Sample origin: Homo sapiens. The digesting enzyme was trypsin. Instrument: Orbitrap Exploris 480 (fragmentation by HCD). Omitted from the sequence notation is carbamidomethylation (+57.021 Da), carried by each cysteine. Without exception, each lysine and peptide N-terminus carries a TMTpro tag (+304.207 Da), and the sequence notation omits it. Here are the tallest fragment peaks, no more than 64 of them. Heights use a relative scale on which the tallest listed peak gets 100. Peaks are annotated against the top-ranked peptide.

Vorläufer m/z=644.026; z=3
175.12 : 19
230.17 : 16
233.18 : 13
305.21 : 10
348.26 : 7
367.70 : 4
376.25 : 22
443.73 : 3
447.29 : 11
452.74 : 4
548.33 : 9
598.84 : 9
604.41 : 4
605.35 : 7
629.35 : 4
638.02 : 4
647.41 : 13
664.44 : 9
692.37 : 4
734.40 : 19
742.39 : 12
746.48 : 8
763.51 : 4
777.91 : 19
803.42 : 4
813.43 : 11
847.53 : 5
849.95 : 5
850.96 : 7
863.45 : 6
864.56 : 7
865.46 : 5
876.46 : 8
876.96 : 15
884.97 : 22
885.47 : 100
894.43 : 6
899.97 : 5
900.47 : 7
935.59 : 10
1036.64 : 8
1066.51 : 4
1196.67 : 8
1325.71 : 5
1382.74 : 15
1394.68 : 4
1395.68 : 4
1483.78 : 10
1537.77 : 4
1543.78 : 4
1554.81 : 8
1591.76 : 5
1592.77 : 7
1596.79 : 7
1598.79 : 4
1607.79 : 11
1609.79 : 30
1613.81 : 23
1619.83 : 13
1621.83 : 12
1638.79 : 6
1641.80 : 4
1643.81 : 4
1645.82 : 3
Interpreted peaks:
175.12,y_1 +R
664.44,y_3 +GK
763.51,y_4 +V
864.56,y_5 +T
935.59,y_6 +A
1036.64,y_7 +T
1196.67,y_8 +C
598.84,y_8 2+
1325.71,y_9 +E
1382.74,y_10 +G
1483.78,y_11 +T
742.39,y_11 2+
1554.81,y_12 +A
777.91,y_12 2+
376.25,b_1 +A
447.29,b_2 +A
548.33,b_3 +T
605.35,b_4 +G
734.40,b_5 +E
894.43,b_6 +C
1066.51,b_8 +TA
647.41,y_3-NH3
746.48,y_4-NH3
847.53,y_5-NH3
348.26,a_1
638.02,precursor-H2O 3+
305.21,whole tag
Call: AATGECTATVGKR - 99%
Formula: C68[13C]14H142N20[15N]4O26S
Calculated mass: 1929.0599 Da
Share of listed intensity explained: 40%
Backbone bonds with an ion: 11 of 12
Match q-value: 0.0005
From protein: Kininogen-1 (KNG1, P01042)
Location: 102-114
Taxon: Homo sapiens